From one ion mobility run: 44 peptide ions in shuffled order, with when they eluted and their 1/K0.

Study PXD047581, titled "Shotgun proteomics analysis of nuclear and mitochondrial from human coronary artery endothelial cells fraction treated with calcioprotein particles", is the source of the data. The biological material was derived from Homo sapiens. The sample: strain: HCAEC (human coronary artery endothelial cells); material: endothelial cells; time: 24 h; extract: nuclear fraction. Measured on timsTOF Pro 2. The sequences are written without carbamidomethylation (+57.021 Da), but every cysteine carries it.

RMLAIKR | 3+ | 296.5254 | 7.7 min | 0.674
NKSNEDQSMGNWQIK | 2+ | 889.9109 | 16.2 min | 1.063
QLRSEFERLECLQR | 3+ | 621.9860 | 23.2 min | 0.897
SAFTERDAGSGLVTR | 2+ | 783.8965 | 15.9 min | 1.032
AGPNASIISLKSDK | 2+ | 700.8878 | 18.0 min | 1.007
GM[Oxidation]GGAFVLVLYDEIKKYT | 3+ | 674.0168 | 51.6 min | 0.953
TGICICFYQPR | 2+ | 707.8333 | 34.8 min | 0.976
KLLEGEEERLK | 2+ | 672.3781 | 11.3 min | 0.986
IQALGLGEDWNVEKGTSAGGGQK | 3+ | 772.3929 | 30.4 min | 1.042
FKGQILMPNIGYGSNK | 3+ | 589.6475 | 30.2 min | 0.824
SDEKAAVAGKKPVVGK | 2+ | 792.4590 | 7.6 min | 1.116
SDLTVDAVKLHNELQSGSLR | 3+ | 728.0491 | 31.6 min | 0.944
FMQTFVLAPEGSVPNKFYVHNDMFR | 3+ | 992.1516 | 43.8 min | 1.063
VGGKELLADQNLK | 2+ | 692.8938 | 16.0 min | 0.995
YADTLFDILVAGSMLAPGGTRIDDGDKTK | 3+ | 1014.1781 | 51.8 min | 1.127
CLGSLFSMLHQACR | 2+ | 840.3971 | 39.7 min | 1.124
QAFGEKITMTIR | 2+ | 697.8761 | 23.8 min | 1.005
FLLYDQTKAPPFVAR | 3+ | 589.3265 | 37.2 min | 0.844
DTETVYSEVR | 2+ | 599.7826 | 16.4 min | 0.907
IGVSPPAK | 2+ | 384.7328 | 11.2 min | 0.718
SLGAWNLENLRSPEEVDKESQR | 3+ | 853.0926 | 30.9 min | 0.997
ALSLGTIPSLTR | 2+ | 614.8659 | 37.9 min | 0.922
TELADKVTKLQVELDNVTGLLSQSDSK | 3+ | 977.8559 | 46.7 min | 1.044
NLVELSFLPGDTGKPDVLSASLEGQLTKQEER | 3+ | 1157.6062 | 47.1 min | 1.154
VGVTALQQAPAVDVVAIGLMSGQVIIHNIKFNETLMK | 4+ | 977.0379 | 53.7 min | 1.152
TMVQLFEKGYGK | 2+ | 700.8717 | 25.2 min | 1.034
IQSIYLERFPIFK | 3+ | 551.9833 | 42.4 min | 0.848
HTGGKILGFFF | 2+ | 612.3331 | 43.0 min | 0.919
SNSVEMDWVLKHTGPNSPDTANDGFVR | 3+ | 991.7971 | 34.8 min | 1.048
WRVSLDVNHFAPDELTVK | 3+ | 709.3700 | 39.5 min | 0.883
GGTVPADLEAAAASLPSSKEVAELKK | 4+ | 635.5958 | 36.8 min | 0.894
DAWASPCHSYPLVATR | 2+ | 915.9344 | 27.6 min | 1.079
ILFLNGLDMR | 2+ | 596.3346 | 35.8 min | 0.898
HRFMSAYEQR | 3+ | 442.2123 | 8.7 min | 0.774
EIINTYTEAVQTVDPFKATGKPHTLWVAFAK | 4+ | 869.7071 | 46.1 min | 1.075
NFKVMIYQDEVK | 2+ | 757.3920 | 25.6 min | 1.022
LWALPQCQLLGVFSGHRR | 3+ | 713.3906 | 44.1 min | 0.955
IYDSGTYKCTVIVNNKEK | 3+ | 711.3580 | 14.3 min | 0.981
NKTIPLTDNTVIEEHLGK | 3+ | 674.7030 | 26.3 min | 0.937
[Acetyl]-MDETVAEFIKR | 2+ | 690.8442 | 41.3 min | 1.015
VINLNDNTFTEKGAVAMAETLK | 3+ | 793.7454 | 40.9 min | 1.047
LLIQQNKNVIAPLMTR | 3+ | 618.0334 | 33.9 min | 0.904
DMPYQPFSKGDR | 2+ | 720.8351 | 20.0 min | 0.974
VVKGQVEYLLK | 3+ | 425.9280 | 19.2 min | 0.814